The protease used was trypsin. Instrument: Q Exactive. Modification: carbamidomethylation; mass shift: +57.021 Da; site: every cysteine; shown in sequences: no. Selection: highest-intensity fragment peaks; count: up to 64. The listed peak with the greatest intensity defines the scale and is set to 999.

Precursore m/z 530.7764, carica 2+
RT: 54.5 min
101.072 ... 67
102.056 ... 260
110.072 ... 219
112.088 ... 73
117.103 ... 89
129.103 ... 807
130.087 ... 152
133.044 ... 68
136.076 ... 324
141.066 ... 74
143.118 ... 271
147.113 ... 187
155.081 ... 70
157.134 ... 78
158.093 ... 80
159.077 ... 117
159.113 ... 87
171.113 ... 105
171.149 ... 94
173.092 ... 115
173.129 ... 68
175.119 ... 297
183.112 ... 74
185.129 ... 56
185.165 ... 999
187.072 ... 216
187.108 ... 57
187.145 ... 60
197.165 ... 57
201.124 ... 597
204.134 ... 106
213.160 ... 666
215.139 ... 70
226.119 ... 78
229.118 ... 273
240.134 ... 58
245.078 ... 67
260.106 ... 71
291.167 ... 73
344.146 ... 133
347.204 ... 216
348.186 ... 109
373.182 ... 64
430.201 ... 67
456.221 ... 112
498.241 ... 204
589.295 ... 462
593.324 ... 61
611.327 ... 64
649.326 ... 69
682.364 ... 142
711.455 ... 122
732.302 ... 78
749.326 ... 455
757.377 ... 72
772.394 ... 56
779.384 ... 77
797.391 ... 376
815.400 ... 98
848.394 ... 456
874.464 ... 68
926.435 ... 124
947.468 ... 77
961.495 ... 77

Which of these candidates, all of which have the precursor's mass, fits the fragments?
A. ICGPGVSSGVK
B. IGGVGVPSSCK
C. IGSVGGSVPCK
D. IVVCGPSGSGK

D, i.e. IVVCGPSGSGK. Matching b and y ions: 2 for A, 3 for B, 3 for C and 9 for D.

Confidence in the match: very likely
Not ruled out: LVVCGPSGSGK | long shot
Fragment assignments for the first candidate:
129.103: y1-H2O
130.087: y1-NH3
133.044: immonium C(cam)
147.113: y1
185.165: a2
187.108: y2-NH3
204.134: y2
213.160: b2
291.167: y3
348.186: y4
589.295: y7
732.302: y8-NH3
749.326: y8
848.394: y9
947.468: y10